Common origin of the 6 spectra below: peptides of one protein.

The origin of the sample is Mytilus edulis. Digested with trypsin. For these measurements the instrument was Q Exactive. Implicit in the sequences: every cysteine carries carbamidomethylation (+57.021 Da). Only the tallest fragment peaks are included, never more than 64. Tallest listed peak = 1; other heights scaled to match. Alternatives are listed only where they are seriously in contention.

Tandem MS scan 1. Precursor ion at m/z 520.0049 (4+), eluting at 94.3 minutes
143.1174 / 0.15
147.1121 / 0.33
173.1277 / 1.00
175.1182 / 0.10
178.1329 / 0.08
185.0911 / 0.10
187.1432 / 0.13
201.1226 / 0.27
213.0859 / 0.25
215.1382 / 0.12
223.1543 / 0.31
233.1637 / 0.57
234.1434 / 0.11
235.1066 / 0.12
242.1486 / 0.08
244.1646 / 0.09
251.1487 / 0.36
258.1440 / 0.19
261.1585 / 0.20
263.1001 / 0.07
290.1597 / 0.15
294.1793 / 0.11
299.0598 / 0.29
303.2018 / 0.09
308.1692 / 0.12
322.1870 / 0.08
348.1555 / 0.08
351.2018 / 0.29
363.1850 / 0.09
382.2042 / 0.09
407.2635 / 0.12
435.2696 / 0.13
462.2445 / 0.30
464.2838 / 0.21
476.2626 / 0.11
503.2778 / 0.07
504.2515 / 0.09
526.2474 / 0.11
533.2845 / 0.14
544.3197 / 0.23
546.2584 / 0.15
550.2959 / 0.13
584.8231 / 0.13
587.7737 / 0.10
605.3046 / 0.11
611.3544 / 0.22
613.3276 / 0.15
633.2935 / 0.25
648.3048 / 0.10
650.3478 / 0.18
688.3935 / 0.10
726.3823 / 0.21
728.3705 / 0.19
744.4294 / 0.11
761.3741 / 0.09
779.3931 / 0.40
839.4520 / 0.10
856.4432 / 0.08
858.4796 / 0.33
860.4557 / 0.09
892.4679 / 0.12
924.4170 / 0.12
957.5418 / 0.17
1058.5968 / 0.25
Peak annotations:
- y(1), 147.1121
- y(2), 294.1793
- y(3), 351.2018
- y(4), 464.2838
- y(5), 611.3544
- y(6), 726.3823
- y(7), 839.4520
- b(2), 251.1487
- b(3), 308.1692
- b(5), 462.2445
- b(6), 533.2845
- b(7), 648.3048
- b(11)(2+), 546.2584
- b(3)-H2O, 290.1597
- b(6)-H2O(2+), 258.1440
- a(2), 223.1543
ID: HIGPGADEKGEM[Oxidation]LDFLGFK (prob. 99%)

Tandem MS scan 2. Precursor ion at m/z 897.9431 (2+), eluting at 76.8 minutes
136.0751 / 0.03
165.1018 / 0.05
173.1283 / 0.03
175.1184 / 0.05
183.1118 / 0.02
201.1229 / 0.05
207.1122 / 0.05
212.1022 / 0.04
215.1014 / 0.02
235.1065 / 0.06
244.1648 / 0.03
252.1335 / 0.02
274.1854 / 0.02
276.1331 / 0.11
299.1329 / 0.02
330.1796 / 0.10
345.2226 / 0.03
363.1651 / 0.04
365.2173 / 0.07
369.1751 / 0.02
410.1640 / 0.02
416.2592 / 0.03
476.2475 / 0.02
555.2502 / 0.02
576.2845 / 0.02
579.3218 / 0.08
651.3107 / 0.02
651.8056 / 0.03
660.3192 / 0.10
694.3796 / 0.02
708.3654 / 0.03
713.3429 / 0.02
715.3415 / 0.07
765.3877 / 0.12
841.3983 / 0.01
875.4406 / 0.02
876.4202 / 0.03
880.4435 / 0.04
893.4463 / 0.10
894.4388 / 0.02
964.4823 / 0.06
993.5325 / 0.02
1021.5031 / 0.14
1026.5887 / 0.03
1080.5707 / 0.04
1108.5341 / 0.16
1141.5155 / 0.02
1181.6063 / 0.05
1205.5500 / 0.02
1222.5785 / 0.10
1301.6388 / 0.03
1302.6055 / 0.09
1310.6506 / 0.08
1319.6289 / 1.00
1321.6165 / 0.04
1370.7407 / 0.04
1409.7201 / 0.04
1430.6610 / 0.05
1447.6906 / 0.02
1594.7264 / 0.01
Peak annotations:
- y(1), 175.1184
- y(3), 345.2226
- y(4), 416.2592
- y(5), 579.3218
- y(6), 708.3654
- y(7), 765.3877
- y(8), 893.4463
- y(9), 964.4823
- y(10), 1021.5031
- y(11), 1108.5341
- y(12), 1222.5785
- y(13), 1319.6289
- y(13)(2+), 660.3192
- y(14), 1447.6906
- y(16)(2+), 841.3983
- b(2), 201.1229
- b(4), 476.2475
- y(8)-H2O, 875.4406
- y(8)-NH3, 876.4202
- y(12)-NH3, 1205.5500
- y(13)-NH3, 1302.6055
- y(13)-H2O(2+), 651.3107
- y(13)-NH3(2+), 651.8056
- y(14)-NH3, 1430.6610
- y(14)-H2O(2+), 715.3415
- b(2)-H2O, 183.1118
- b(3)-H2O, 330.1796
- a(2), 173.1283
- SF-CO internal, 207.1122
- PN internal, 212.1022
- SF internal, 235.1065
- FQ internal, 276.1331
- PNS internal, 299.1329
- SFQ internal, 363.1651
- PNSGAQ internal, 555.2502
- Imm-Y, 136.0751
ID: ISFQPNSGAQGEYAGLR (prob. 99%)
Probably co-isolated: VDATVETSLGEKYEVR [z=2] - b(2) 215.1014, y(2) 274.1854, y(7) 880.4435, y(8) 993.5325, y(9) 1080.5707, y(10) 1181.6063, y(11) 1310.6506, y(12) 1409.7201

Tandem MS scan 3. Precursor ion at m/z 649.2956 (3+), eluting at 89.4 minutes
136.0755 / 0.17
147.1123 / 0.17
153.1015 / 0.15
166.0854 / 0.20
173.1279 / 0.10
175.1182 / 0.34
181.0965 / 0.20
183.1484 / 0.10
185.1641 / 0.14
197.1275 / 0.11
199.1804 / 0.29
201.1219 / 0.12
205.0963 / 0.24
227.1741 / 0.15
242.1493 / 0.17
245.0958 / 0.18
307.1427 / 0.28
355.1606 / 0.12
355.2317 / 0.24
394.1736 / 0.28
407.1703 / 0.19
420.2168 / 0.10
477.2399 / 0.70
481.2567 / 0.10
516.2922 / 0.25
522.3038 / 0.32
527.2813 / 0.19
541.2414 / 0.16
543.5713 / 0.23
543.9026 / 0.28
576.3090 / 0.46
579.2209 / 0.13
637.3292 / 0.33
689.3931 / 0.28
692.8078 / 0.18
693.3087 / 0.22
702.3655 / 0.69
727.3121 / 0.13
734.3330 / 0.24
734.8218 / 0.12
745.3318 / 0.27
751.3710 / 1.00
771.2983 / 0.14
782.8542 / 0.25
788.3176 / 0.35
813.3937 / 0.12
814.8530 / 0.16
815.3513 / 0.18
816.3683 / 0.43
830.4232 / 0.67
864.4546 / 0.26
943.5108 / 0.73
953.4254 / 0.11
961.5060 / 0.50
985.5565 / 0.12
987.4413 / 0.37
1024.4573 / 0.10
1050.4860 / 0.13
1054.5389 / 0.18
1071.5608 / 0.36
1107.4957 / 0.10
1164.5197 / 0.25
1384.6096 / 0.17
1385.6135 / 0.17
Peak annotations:
- y(1), 147.1123
- y(2), 307.1427
- y(3), 394.1736
- y(4), 541.2414
- y(6), 745.3318
- y(7), 816.3683
- y(8), 953.4254
- y(9), 1050.4860
- y(10), 1107.4957
- y(11), 1164.5197
- y(13), 1384.6096
- y(13)(2+), 692.8078
- y(15)(2+), 814.8530
- y(15)(3+), 543.5713
- b(2), 205.0963
- y(15)-CH4SO(2+), 782.8542
- PM[Oxidation]GYGG internal, 579.2209
- Imm-Y, 136.0755
- y(15)(3+) M+1, 543.9026
- y(13)(2+) M+1, 693.3087
- y(15)(2+) M+1, 815.3513
- y(13) M+1, 1385.6135
ID: FGIPM[Oxidation]GYGGPHAGFFSCK (prob. 99%)
Probably co-isolated: AKPEQGFNDPLNDFTVR [z=3] - y(1) 175.1182, y(4) 522.3038, y(5) 637.3292, y(6) 751.3710, y(7) 864.4546, y(8) 961.5060

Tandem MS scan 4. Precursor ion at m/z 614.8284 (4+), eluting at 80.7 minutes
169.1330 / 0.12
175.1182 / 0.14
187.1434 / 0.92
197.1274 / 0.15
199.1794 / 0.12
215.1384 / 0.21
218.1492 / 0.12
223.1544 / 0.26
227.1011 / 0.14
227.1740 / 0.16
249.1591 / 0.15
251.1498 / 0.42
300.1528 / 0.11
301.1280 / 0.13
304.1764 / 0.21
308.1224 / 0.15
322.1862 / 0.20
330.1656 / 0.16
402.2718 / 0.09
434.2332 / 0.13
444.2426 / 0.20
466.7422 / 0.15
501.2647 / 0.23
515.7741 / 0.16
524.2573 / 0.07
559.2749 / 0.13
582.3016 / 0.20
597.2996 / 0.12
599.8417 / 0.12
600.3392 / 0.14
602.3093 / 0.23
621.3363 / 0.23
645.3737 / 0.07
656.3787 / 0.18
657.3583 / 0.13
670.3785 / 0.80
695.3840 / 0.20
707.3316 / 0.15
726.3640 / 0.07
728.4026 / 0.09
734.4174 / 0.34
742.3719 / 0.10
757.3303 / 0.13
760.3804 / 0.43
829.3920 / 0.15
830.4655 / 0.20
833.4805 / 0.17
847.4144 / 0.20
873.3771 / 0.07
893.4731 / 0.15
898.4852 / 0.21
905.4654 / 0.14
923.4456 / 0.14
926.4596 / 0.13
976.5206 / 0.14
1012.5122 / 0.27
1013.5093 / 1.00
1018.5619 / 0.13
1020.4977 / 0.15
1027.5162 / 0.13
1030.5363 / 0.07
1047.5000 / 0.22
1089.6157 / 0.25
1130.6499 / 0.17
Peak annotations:
- y(2), 218.1492
- y(4), 444.2426
- y(5), 501.2647
- y(6), 602.3093
- y(8), 760.3804
- y(9), 923.4456
- y(10), 1020.4977
- y(11)(2+), 559.2749
- b(2), 251.1498
- b(3), 322.1862
- b(5), 582.3016
- b(6), 695.3840
- b(8), 893.4731
- b(9), 1030.5363
- b(9)(2+), 515.7741
- b(12)(2+), 670.3785
- y(3)-NH3, 330.1656
- y(8)-H2O, 742.3719
- b(3)-H2O, 304.1764
- a(2), 223.1544
- PTHPVI internal, 645.3737
ID: HLAPYLPTHPVIPPYGTTGPEAK (prob. 99%)

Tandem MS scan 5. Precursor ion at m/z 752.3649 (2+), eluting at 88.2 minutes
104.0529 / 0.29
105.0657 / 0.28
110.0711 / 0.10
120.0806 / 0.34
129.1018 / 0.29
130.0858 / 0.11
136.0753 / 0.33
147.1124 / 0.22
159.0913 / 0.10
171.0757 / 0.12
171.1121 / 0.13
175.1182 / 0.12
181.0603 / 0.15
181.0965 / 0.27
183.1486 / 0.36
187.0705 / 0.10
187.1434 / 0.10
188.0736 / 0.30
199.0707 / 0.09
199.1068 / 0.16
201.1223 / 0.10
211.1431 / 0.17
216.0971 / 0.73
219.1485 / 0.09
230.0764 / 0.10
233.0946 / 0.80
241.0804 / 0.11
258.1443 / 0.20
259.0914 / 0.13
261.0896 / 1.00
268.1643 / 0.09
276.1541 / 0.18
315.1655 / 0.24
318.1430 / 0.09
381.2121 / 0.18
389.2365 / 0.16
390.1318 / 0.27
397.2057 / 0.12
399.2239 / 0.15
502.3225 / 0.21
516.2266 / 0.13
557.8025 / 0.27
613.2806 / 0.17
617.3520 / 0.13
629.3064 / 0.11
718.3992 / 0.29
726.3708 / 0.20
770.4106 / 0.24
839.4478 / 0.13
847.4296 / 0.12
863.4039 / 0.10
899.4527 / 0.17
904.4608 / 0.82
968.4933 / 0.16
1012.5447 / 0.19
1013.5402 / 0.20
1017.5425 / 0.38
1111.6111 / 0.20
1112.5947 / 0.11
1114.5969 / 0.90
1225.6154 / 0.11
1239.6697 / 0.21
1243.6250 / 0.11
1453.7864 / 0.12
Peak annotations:
- y(1), 147.1124
- y(2), 276.1541
- y(3), 389.2365
- y(4), 502.3225
- y(5), 617.3520
- y(6), 718.3992
- y(7), 847.4296
- y(8), 904.4608
- y(9), 1017.5425
- y(10), 1114.5969
- y(10)(2+), 557.8025
- b(2), 261.0896
- b(3), 390.1318
- y(1)-H2O, 129.1018
- y(1)-NH3, 130.0858
- y(2)-H2O, 258.1443
- y(11)-H2O, 1225.6154
- a(2), 233.0946
- LG internal, 171.1121
- PL-CO internal, 183.1486
- GE internal, 187.0705
- PL internal, 211.1431
- EE-H2O internal, 241.0804
- EE internal, 259.0914
- PLG internal, 268.1643
- EPLG internal, 397.2057
- PLGETD internal, 613.2806
- Imm-M, 104.0529
ID: MEEPLGETDLIEK (prob. 99%)

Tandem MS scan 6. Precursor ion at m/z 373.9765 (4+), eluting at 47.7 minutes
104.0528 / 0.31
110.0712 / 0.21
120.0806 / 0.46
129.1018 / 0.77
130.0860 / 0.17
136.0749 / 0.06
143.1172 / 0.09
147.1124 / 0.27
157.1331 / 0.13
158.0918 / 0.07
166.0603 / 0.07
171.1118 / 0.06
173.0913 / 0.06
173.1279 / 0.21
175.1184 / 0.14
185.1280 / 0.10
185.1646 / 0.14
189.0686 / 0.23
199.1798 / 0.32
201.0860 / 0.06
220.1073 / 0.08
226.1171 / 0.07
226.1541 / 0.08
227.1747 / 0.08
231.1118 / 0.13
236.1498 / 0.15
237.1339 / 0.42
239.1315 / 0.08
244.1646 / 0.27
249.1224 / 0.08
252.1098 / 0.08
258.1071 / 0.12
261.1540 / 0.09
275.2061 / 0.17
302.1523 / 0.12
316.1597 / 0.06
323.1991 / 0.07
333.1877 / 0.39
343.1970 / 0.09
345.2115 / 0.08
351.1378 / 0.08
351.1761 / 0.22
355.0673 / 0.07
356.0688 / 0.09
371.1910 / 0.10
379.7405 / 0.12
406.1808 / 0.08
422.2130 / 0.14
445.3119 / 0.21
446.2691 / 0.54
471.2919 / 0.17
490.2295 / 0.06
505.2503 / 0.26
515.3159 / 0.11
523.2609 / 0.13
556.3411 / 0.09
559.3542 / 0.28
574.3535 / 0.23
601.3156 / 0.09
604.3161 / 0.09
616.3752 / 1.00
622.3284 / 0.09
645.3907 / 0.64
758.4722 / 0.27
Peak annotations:
- y(1), 147.1124
- y(2), 275.2061
- y(4), 445.3119
- y(5), 574.3535
- y(6), 645.3907
- y(6)(2+), 323.1991
- y(7), 758.4722
- y(7)(2+), 379.7405
- b(2), 237.1339
- b(3), 351.1761
- b(4), 422.2130
- b(5), 523.2609
- b(6), 622.3284
- y(1)-H2O, 129.1018
- y(1)-NH3, 130.0860
- y(5)-H2O, 556.3411
- b(5)-H2O, 505.2503
- b(6)-H2O, 604.3161
- AEG internal, 258.1071
- LAEG internal, 371.1910
- Imm-H, 110.0712
ID: VHNATVILAEGLKK (prob. 99%)

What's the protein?
Glycine cleavage system P protein (MEDL_18607, A0A8S3R8L1).

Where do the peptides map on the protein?
HIGPGADEKGEMLDFLGFK (49-67), MEEPLGETDLIEK (89-101), FGIPMGYGGPHAGFFSCK (302-319), VHNATVILAEGLKK (393-406), ISFQPNSGAQGEYAGLR (594-610), HLAPYLPTHPVIPPYGTTGPEAK (758-780).

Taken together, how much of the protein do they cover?
Out of 973 residues, 104; that is 11%.